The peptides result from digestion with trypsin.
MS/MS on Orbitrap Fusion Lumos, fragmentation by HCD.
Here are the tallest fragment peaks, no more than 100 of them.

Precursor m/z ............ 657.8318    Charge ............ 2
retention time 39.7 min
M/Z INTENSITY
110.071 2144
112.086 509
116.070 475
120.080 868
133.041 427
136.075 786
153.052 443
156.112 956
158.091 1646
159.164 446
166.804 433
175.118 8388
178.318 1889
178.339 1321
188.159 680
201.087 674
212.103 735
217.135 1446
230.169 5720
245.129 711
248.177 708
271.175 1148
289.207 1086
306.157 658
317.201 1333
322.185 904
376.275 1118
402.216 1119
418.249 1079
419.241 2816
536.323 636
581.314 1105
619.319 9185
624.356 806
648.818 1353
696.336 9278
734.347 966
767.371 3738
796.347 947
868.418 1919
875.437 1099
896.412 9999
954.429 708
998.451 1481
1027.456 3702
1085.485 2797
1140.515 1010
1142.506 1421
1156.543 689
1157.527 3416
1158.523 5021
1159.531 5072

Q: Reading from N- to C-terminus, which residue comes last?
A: Residue: arginine (R).

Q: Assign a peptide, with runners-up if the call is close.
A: [TMT6plex]-STYDAEMLR (very strong, 99%)

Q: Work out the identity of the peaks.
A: 112.086 -> R-NH3 immonium; 136.075 -> Y immonium; 158.091 -> y1-NH3; 175.118 -> y1; 201.087 -> internal-AE; 217.135 -> internal-ML-CO; 230.169 -> tag ion; 245.129 -> internal-ML; 271.175 -> y2-NH3; 289.207 -> a1; 317.201 -> b1; 402.216 -> y3-NH3; 418.249 -> b2; 419.241 -> y3; 581.314 -> b3; 619.319 -> y5; 648.818 -> p-H2O^2; 696.336 -> b4; 734.347 -> y6; 767.371 -> b5; 868.418 -> a6; 896.412 -> b6; 998.451 -> y8; 1027.456 -> b7

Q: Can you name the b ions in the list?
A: b1, b2, b3, b4, b5, b6 and b7.